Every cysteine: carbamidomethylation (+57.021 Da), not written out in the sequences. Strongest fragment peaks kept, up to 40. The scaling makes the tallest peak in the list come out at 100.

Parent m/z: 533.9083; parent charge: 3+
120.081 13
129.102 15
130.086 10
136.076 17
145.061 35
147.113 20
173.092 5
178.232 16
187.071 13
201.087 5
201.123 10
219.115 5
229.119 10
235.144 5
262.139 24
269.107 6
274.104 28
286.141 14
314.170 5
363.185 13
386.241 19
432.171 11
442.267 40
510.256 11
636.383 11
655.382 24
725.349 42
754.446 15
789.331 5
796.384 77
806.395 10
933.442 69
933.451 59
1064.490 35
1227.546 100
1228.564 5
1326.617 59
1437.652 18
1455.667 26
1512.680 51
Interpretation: SGEVYMHASQFTDK
Probability correct: 0.99
Formula: C69H102N18O24S
Calculated mass: 1598.7035 Da
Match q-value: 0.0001
Measured neutral mass: 1598.703 Da
Residues whose order the peaks leave open: S9-Q10
Marked peaks: 1227.546 -> y10; 796.384 -> y7; 933.442 -> y8; 1326.617 -> y11; 1512.680 -> y13; 725.349 -> y6; 145.061 -> b2; 1064.490 -> y9; 274.104 -> b3; 1455.667 -> y12; 262.139 -> y2; 147.113 -> y1; 1437.652 -> y12-H2O; 136.076 -> Y immonium; 129.102 -> y1-H2O; 286.141 -> int. GEV; 187.071 -> int. GE; 120.081 -> F immonium; 363.185 -> y3; 432.171 -> int. YMH; 510.256 -> y4; 201.123 -> int. EV-CO; 130.086 -> y1-NH3; 229.119 -> int. EV; 269.107 -> int. MH; 173.092 -> y3-H2O^2+

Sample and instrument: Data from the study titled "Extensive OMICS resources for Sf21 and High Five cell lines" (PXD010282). The study's record names Spodoptera frugiperda and Trichoplusia ni. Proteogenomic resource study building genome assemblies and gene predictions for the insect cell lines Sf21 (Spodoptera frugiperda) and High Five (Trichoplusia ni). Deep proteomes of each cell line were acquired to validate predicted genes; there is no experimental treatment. Recorded for this sample: strain: High Five; material: cells; extract: tryptic peptides, high pH reversed-phase prefractionated; method: MaxQuant Andromeda peak list, HCD FTMS. Proteolytic enzyme: trypsin. The peak lists were processed by MaxQuant, which moves fragments of known charge to their 1+ m/z.